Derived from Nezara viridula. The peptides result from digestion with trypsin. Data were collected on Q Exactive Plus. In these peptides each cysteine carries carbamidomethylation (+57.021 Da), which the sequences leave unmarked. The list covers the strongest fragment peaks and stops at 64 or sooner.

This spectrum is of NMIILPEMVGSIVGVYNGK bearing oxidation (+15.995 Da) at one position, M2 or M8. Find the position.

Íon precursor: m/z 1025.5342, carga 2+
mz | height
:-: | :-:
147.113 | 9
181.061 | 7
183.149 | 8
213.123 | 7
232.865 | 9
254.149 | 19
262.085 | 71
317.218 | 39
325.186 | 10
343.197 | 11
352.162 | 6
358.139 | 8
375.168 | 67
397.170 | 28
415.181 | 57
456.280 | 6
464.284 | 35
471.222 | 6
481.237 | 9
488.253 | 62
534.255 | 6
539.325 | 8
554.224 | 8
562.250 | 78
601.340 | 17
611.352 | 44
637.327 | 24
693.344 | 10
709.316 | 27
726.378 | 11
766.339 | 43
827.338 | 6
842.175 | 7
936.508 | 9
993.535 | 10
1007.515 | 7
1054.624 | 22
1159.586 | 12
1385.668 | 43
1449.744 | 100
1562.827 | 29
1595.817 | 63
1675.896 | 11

With the modification at M2, the peptide reads NM(ox)IILPEMVGSIVGVYNGK. The modification must be on M2, not on M8, to fit b2 at 262.085, b3 at 375.168 and y14 at 1449.744.

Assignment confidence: highly likely
Ion assignments: 147.113 [y1] | 262.085 [b2] | 358.139 [b3-NH3] | 375.168 [b3] | 471.222 [b4-NH3] | 481.237 [y4] | 488.253 [b4] | 601.340 [b5] | 637.327 [y6] | 936.508 [y9] | 993.535 [y10] | 1449.744 [y14] | 1562.827 [y15] | 1675.896 [y16]